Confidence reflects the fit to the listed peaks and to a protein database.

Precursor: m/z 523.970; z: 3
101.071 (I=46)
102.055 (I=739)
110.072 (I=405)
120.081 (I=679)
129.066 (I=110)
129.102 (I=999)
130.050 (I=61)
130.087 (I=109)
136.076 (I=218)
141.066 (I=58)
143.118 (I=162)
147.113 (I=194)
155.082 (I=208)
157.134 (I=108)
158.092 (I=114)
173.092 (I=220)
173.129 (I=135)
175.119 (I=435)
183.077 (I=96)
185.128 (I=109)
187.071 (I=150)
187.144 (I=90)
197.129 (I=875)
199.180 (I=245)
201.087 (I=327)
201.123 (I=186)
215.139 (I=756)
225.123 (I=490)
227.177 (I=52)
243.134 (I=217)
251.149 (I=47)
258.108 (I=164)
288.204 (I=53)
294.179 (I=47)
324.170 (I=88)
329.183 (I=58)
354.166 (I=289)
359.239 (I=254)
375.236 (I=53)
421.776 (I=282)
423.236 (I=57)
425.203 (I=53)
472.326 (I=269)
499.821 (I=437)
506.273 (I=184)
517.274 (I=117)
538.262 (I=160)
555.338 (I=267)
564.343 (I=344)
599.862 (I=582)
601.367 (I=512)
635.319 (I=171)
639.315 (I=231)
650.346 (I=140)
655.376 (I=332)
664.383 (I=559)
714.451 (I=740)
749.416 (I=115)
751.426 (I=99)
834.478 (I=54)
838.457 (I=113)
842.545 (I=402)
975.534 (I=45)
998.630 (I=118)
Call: ELEAEGVKLELALR - 0.99
Elemental formula: C69H120N18O23 | Matched intensity: 59% | Bonds covered: 11 of 13 | Residues the ladder does not order: E1-L2, G6-V7
Fragment annotation: 215.14 -> a(2); 714.45 -> y(6); 102.06 -> a(1); 599.86 -> y(11)(2+); 664.38 -> y(12)(2+); 601.37 -> y(5); 225.12 -> b(2)-H2O; 499.82 -> y(9)(2+); 175.12 -> y(1); 842.55 -> y(7); 564.34 -> y(10)(2+); 655.38 -> y(12)-H2O(2+); 201.09 -> int EA; 354.17 -> b(3)-H2O; 421.78 -> y(7)(2+); 472.33 -> y(4); 555.34 -> y(10)-H2O(2+); 359.24 -> y(3); 173.09 -> int EA-CO; 243.13 -> b(2); 258.11 -> int AEG; 187.07 -> int EG; 998.63 -> y(9); 158.09 -> y(1)-NH3; 185.13 -> int LA; 157.13 -> int LA-CO; 183.08 -> int EA-H2O; 288.20 -> y(2); 425.20 -> b(4)-H2O

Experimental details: The sample originates from Homo sapiens. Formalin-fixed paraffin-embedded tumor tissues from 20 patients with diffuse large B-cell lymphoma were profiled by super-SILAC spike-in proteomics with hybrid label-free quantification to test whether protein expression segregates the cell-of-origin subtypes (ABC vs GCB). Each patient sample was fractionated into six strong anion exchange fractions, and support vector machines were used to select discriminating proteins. FFPE slices deparaffinised, lysed in SDS/DTT, mixed with super-SILAC standard, FASP trypsin digestion, six-fraction SAX (pH 11–3), C18 StageTips; nanoLC on 50 cm C18 column, Q Exactive data-dependent HCD (top10 batch 1, top5 batch 2). Conditions of this sample: material: formalin-fixed paraffin-embedded tumor tissue; clinical group: diffuse large B-cell lymphoma; mixed: patient tumor and super-SILAC cell line standard; extract: tryptic peptides, strong anion exchange fractionation. Proteolysis: trypsin. These are HCD spectra.